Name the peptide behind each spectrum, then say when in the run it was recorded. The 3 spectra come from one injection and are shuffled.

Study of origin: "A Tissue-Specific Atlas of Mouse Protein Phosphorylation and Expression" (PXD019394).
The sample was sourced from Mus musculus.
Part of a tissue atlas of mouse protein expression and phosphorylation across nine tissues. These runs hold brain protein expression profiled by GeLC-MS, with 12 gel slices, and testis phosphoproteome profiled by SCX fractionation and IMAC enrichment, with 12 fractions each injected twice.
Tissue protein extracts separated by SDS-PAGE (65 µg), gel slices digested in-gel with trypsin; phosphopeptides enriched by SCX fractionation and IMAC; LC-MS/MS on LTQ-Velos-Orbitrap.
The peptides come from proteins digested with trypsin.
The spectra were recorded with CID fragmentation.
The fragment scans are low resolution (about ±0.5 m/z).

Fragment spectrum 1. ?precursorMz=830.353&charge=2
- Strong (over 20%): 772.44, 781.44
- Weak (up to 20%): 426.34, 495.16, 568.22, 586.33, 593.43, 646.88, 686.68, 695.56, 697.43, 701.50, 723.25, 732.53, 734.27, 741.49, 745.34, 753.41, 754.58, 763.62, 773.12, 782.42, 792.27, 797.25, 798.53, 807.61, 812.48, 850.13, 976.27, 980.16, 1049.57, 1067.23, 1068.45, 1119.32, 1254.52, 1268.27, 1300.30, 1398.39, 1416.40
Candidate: GIVRS[+79.9663]PC[+57.0215]GS[+79.9663]PTGSPK - 0.98
Explained peaks: 586.33 = y6; 1067.23 = y10; 745.34 = y13(2+); 593.43 = b5; 1416.40 = b13; 686.68 = y12-H2O(2+); 495.16 = b5-H3PO4; 976.27 = b9-H3PO4; 781.44 = precursor-H3PO4(2+)
Elution time: 29.2 minutes

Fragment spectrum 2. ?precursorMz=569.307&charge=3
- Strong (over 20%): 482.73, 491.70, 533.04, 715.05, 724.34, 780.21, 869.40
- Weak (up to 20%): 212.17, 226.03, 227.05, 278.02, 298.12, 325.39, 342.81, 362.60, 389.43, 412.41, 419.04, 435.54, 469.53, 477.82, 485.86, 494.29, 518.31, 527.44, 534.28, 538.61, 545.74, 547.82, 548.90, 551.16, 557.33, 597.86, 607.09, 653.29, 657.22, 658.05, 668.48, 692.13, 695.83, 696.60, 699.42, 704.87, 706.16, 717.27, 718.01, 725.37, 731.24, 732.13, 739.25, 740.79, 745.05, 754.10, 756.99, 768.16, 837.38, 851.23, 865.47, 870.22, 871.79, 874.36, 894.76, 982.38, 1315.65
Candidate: LLAPVNC[+57.0215]TIADFLMK - 0.99
Explained peaks: 278.02 = y2; 653.29 = y5; 724.34 = y6; 362.60 = y6(2+); 837.38 = y7; 704.87 = y12(2+); 740.79 = y13(2+); 227.05 = b2; 298.12 = b3; 494.29 = b5; 869.40 = b8; 982.38 = b9; 491.70 = b9(2+); 527.44 = b10(2+); 1315.65 = b12; 715.05 = b13(2+); 780.21 = b14(2+); 695.83 = y12-H2O(2+); 731.24 = y13-H2O(2+); 482.73 = b9-H2O(2+); 518.31 = b10-H2O(2+); 725.37 = y6 13C; 870.22 = b8 13C
Elution time: 62.7 minutes

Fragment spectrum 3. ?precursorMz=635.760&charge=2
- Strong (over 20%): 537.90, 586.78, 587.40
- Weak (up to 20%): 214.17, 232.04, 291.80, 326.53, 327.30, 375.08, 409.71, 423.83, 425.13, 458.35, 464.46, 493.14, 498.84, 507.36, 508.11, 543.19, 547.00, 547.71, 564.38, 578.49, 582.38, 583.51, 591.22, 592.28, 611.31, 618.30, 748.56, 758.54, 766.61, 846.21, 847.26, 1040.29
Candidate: WAS[+79.9663]PS[+79.9663]PPRGR - 0.99
Explained peaks: 582.38 = y5; 846.21 = y7; 423.83 = y7(2+); 507.36 = y8(2+); 425.13 = b3; 748.56 = y7-H3PO4; 458.35 = y8-H3PO4(2+); 327.30 = b3-H3PO4; 591.22 = b5-H3PO4; 586.78 = precursor-H3PO4(2+); 583.51 = y5 13C; 592.28 = b5-H3PO4 13C; 847.26 = y7 13C
Elution time: 30.6 minutes